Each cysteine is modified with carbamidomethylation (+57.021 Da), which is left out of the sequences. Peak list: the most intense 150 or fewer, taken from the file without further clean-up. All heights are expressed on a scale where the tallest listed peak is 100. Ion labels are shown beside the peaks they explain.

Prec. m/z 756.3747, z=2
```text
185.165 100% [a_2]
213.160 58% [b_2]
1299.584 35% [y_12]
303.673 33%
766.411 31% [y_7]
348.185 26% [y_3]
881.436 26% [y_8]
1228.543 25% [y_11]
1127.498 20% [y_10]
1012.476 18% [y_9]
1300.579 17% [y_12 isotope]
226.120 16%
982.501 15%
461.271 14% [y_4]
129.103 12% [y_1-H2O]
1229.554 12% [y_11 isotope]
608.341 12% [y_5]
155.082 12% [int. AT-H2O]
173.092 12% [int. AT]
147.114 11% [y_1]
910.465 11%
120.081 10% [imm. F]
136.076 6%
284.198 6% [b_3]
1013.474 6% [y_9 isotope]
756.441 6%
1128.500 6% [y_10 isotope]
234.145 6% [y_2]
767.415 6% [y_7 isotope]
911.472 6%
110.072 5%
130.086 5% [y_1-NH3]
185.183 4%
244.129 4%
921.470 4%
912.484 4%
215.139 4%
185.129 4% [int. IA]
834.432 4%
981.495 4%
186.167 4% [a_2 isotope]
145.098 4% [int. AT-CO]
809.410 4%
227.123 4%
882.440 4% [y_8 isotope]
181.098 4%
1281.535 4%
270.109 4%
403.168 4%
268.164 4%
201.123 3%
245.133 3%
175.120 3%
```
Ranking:
  VIATDMDGTFLNSK	0.99
Elemental formula: C65H106N16O23S
Intensity explained: 75%
Backbone bonds with an ion: 11 of 13
From protein: HAD family hydrolase (IGS65_002725, A0AAX1K3V9)
Protein's organism: Streptococcus mutans
Neutral mass: 1510.735 Da

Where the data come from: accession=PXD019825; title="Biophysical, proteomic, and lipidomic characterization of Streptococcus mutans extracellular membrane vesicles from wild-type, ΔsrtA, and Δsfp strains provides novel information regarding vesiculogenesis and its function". The specimen is from Streptococcus mutans serotype C. Sample conditions: material: cytoplasmic membrane; medium: Terleckyj defined medium; genotype: wild type. Digestion enzyme: trypsin. Data acquired on Q Exactive HF.